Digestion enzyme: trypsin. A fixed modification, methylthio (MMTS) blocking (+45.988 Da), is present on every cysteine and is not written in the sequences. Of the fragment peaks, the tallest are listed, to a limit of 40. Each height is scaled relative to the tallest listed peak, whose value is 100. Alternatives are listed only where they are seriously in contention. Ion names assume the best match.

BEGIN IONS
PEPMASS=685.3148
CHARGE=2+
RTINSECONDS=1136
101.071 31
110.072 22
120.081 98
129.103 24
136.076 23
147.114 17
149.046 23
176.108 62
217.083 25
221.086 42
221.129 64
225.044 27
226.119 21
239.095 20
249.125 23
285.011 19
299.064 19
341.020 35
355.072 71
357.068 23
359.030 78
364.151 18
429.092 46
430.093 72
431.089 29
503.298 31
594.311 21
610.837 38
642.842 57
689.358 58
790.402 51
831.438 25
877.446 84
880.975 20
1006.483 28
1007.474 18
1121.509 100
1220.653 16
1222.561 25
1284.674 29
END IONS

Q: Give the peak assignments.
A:
503.298 → y4
689.358 → y6 +GE
790.402 → y7 +T
877.446 → y8 +S
1006.483 → y9 +E
1121.509 → y10 +D
1222.561 → y11 +T
249.125 → b2 +FT
364.151 → b3 +D
221.129 → a2
120.081 → immonium F

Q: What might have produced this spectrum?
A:
1. FTDESTGETLNR, very high, 99%